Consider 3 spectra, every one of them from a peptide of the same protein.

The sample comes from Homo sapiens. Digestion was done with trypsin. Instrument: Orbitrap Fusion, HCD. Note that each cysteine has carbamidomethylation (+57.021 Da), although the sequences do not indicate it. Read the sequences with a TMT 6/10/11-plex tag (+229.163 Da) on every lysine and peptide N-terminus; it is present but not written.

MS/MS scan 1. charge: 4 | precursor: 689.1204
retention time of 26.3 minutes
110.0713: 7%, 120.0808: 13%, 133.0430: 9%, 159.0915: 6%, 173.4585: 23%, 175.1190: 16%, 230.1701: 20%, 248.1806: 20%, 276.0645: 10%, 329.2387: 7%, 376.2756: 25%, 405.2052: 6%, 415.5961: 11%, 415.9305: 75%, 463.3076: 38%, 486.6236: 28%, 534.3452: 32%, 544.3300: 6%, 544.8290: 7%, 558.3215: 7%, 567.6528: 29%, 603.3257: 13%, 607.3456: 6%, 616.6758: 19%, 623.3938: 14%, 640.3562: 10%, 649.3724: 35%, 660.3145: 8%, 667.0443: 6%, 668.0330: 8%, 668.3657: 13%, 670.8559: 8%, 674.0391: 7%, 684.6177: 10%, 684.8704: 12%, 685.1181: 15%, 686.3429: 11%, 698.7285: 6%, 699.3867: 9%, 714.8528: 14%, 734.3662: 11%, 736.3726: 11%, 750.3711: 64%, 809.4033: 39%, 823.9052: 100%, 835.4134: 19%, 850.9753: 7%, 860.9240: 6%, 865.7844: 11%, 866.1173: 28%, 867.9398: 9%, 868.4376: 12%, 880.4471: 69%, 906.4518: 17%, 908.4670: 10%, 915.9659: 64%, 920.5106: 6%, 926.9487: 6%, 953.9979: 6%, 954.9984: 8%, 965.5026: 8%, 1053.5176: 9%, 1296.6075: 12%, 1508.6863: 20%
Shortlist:
- KGEKDPDNEFATMWIER 99%
Fragment assignments:
120.0808  imm(F)
159.0915  imm(W)
175.1190  y1
230.1701  tag ion
415.9305  b5(3+)
486.6236  b7(3+)
544.3300  int(GEK)
567.6528  b9(3+)
603.3257  y4
616.6758  b10(3+)
623.3938  b5(2+)
640.3562  b11(3+)
674.0391  b12(3+)
684.6177  precursor-H2O(4+)
684.8704  precursor-H2O(4+) isotope
685.1181  precursor-H2O(4+) 2nd isotope
699.3867  int(EKDP)
734.3662  y5
835.4134  y6
850.9753  b9(2+)
906.4518  y7
1053.5176  y8
1296.6075  y10
1508.6863  y12

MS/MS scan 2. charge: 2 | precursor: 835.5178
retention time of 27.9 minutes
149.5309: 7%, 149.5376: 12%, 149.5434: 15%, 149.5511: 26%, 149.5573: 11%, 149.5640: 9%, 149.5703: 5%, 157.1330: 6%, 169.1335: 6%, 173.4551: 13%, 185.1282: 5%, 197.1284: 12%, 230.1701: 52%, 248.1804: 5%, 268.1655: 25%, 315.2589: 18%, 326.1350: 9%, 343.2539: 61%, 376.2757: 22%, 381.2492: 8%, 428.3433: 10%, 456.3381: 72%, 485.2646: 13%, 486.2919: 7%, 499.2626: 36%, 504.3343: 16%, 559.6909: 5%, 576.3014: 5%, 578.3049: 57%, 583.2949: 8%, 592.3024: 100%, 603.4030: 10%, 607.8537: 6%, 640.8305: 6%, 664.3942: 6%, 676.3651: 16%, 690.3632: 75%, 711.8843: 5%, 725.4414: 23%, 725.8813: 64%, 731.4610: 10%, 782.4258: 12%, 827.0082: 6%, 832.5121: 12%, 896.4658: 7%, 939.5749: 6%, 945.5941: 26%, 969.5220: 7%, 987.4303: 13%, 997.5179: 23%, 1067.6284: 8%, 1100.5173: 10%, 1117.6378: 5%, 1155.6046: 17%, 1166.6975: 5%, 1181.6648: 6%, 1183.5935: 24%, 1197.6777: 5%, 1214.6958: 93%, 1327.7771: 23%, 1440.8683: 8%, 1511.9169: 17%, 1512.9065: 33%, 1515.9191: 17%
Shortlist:
- LLPGDLTQVQK 99%
Fragment assignments:
230.1701  tag ion
268.1655  int(LPG)
315.2589  a1
343.2539  b1
376.2757  y1
428.3433  a2
456.3381  b2
504.3343  y2
603.4030  y3
607.8537  y9(2+)
664.3942  y10(2+)
725.4414  b5
731.4610  y4
827.0082  precursor-NH3(2+)
832.5121  y5
939.5749  b7
945.5941  y6
1067.6284  b8
1117.6378  y8
1166.6975  b9
1197.6777  y9-NH3
1214.6958  y9
1327.7771  y10

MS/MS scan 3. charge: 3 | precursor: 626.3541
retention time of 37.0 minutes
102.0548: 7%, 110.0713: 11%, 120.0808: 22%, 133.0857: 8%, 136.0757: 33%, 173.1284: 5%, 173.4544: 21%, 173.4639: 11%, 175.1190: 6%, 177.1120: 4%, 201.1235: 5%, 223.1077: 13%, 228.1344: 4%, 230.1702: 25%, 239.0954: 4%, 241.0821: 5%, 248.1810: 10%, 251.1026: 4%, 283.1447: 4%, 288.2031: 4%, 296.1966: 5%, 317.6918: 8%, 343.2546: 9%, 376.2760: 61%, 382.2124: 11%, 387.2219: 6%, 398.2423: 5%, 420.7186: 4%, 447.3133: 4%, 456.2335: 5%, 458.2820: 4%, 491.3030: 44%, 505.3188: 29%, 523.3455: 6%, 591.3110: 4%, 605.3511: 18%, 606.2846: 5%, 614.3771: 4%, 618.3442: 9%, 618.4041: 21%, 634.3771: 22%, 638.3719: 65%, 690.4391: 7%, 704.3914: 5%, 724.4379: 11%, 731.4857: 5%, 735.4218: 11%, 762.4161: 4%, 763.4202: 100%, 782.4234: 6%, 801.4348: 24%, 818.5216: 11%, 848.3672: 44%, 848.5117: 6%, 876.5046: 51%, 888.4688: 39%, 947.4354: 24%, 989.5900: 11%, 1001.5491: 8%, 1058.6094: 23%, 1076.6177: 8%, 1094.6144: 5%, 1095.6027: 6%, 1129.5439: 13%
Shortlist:
- LYQEIISYFDK 99%
Fragment assignments:
102.0548  imm(E)
120.0808  imm(F)
136.0757  imm(Y)
173.1284  int(IS-CO)
201.1235  int(IS)
223.1077  int(SY-CO)
230.1702  tag ion
251.1026  int(SY)
343.2546  b1
376.2760  y1
491.3030  y2
634.3771  b3
638.3719  y3
735.4218  a4
763.4202  b4
801.4348  y4
848.5117  a5
876.5046  b5
888.4688  y5
989.5900  b6
1001.5491  y6
1058.6094  b7-H2O
1076.6177  b7

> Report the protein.
Dedicator of cytokinesis protein 5 (DOCK5, Q9H7D0).